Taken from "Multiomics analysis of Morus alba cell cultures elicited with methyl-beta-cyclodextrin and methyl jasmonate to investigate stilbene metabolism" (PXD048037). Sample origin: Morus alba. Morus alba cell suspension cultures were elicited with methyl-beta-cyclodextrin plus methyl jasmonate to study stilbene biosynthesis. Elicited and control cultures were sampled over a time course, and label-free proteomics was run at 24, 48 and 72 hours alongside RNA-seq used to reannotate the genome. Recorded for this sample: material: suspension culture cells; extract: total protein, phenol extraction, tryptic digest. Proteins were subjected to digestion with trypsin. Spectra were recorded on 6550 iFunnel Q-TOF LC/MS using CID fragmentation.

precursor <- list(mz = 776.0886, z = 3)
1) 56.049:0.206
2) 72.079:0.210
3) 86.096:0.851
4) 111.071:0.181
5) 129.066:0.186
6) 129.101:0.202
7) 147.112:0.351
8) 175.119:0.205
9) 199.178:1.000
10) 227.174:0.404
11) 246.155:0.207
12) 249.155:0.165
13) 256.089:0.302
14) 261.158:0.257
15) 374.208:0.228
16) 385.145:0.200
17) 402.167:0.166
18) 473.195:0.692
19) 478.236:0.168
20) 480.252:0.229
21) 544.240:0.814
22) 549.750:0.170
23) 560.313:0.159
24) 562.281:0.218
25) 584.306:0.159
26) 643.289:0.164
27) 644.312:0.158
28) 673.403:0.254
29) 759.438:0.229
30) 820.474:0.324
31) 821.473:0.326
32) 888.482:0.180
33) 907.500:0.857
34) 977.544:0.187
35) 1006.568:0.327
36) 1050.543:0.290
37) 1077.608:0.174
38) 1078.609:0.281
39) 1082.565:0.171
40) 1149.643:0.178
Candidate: LIM[+15.9949]GSVSNHVISLAECPVTIVK
Estimated probability: 85%
Monoisotopic mass: 2325.2436 Da | Mass error: +0.1 ppm | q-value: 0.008 | Protein match: UspA domain-containing protein (L484_023651, W9RS34) | Position in protein: 136-157 | Measured neutral mass: 2325.244 Da | Stretches of unproven order: G4-H9, V10-I11, S12-A14, C16-V21
Fragment annotation:
1) 56.049:0.206 [?]
2) 72.079:0.210 [imm. V]
3) 86.096:0.851 [imm. L/I]
4) 111.071:0.181 [?]
5) 129.066:0.186 [?]
6) 129.101:0.202 [y1-H2O]
7) 147.112:0.351 [y1]
8) 175.119:0.205 [?]
9) 199.178:1.000 [a2]
10) 227.174:0.404 [b2]
11) 246.155:0.207 [?]
12) 249.155:0.165 [?]
13) 256.089:0.302 [?]
14) 261.158:0.257 [?]
15) 374.208:0.228 [b3]
16) 385.145:0.200 [?]
17) 402.167:0.166 [?]
18) 473.195:0.692 [?]
19) 478.236:0.168 [b9²⁺]
20) 480.252:0.229 [?]
21) 544.240:0.814 [?]
22) 549.750:0.170 [?]
23) 560.313:0.159 [?]
24) 562.281:0.218 [?]
25) 584.306:0.159 [b11²⁺]
26) 643.289:0.164 [?]
27) 644.312:0.158 [?]
28) 673.403:0.254 [?]
29) 759.438:0.229 [y7]
30) 820.474:0.324 [?]
31) 821.473:0.326 [?]
32) 888.482:0.180 [y8]
33) 907.500:0.857 [?]
34) 977.544:0.187 [?]
35) 1006.568:0.327 [?]
36) 1050.543:0.290 [y20²⁺]
37) 1077.608:0.174 [?]
38) 1078.609:0.281 [?]
39) 1082.565:0.171 [?]
40) 1149.643:0.178 [?]